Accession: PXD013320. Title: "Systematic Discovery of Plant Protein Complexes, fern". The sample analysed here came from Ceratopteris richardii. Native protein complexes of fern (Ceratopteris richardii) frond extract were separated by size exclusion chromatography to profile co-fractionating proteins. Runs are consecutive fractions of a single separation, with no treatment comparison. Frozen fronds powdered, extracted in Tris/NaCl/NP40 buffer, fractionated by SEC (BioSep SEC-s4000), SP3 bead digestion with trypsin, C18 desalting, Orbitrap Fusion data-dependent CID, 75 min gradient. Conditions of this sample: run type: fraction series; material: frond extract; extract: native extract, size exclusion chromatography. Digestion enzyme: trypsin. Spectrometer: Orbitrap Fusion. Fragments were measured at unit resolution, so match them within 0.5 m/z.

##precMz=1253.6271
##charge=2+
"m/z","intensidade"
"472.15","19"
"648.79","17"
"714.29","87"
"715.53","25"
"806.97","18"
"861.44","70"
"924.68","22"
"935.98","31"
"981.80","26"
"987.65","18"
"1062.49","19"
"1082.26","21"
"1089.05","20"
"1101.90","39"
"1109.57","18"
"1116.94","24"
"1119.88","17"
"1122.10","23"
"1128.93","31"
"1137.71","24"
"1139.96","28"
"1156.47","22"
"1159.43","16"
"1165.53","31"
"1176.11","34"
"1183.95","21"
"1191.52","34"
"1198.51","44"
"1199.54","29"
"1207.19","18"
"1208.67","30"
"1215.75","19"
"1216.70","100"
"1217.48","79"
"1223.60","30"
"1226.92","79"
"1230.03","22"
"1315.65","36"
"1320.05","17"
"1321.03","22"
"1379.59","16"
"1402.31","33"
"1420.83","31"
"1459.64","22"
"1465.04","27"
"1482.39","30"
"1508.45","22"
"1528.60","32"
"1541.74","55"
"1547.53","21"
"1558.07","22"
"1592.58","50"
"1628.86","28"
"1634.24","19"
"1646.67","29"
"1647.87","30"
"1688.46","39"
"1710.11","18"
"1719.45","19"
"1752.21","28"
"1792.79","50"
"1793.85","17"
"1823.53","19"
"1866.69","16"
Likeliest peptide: GVEVTDGVIESPYSIVFPQAENR
ID confidence: 0.55
Alternatives: GSSITGYGNHAATVPSKAERIM[+15.9949]SR (0.15); something else (0.30)
Fragment assignments under the best match: 714.29 -> y6, 861.44 -> y7, 1420.83 -> y12, 1792.79 -> b17, 472.15 -> y4-NH3, 1165.53 -> b12-H2O, 1793.85 -> b17 13C